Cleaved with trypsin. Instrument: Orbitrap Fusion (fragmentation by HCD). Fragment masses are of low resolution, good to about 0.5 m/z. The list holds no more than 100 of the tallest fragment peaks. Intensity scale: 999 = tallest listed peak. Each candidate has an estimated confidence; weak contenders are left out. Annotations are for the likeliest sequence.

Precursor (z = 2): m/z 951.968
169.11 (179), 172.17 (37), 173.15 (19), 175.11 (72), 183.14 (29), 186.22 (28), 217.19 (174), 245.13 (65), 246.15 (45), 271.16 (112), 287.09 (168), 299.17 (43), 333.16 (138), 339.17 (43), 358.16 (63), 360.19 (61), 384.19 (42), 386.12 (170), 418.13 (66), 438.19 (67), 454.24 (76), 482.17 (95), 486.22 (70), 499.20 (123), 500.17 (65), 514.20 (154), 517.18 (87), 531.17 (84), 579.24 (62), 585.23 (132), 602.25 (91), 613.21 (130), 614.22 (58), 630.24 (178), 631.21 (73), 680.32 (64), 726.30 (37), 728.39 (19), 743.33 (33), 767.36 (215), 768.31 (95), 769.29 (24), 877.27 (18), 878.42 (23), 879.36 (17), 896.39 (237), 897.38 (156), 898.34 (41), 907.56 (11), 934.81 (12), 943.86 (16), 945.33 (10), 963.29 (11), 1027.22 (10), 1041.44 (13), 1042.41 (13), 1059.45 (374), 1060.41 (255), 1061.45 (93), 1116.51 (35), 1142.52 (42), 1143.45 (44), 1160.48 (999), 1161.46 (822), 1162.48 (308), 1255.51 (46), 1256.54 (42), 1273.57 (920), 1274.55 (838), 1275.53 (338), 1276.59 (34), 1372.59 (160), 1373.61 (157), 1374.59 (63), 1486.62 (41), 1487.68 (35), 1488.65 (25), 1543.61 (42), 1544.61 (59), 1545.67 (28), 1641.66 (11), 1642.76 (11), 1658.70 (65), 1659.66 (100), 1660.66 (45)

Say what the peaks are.
175.11 -> y1 +R, 246.15 -> y2 +A, 333.16 -> y3 +S, 579.24 -> y5 +FV, 680.32 -> y6 +T, 767.36 -> y7 +S, 896.39 -> y8 +E, 1059.45 -> y9 +Y, 1160.48 -> y10 +T, 1273.57 -> y11 +I, 1372.59 -> y12 +V, 1486.62 -> y13 +N, 1543.61 -> y14 +G, 1658.70 -> y15 +D, 245.13 -> b2 +LM, 360.19 -> b3 +D, 531.17 -> b5 +GN, 630.24 -> b6 +V, 743.33 -> b7 +I, 878.42 -> y8-H2O, 1041.44 -> y9-H2O, 1042.41 -> y9-NH3, 1142.52 -> y10-H2O, 1143.45 -> y10-NH3, 1255.51 -> y11-H2O, 514.20 -> b5-NH3, 613.21 -> b6-NH3, 726.30 -> b7-NH3, 217.19 -> a2, 602.25 -> a6, 614.22 -> b6-NH3 iso1, 631.21 -> b6 iso1, 768.31 -> y7 iso1, 897.38 -> y8 iso1, 1060.41 -> y9 iso1, 1161.46 -> y10 iso1, 1274.55 -> y11 iso1, 1373.61 -> y12 iso1, 1487.68 -> y13 iso1

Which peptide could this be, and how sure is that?
LMDGNVITYESTFVSAR (confident, 99%)

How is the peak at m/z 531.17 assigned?
The peak at m/z 531.17 is assigned to b5, which represents the first 5 residues (LMDGN), charge 1+.

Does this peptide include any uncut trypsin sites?
Missed cleavages: none.